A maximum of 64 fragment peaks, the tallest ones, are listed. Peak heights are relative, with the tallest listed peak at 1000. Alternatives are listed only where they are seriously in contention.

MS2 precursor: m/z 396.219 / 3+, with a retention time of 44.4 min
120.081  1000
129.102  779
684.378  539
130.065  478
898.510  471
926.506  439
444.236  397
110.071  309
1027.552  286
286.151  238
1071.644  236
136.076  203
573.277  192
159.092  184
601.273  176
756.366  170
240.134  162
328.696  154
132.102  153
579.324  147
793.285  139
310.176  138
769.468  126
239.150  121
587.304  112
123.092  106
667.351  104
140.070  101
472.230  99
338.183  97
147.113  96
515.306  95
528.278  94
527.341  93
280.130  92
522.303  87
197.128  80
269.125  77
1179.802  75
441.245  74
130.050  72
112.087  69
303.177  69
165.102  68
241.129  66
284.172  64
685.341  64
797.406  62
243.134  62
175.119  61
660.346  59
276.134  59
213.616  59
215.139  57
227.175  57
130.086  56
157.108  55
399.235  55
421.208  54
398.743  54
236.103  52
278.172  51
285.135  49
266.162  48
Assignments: 132.102 is y1 +L | 684.378 is b8 | 399.235 is b9^2+ +L | 926.506 is b10 +E | 528.278 is b11^2+ +E | 243.134 is y2-H2O | 667.351 is b8-NH3 | 898.510 is a10 | 112.087 is Imm-R-NH3
Leading candidate: SGVGRAGVLEEL
Conf.: 90%
Elemental formula: C50H87N15O18
Calculated monoisotopic mass: 1185.6354 Da
Explained intensity: 20%
Cleavages seen: 4 of 11
Order not shown by the fragments: S1-V8

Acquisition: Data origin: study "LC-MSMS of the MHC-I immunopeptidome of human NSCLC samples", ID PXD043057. The origin of the sample is Homo sapiens. The sample: material: lung tumor tissue; clinical group: non-small cell lung carcinoma; extract: MHC class I immunoprecipitation (W6/32), eluted peptides. Note that the peptides were measured with no protease digestion. Note that the instrument was orbitrap.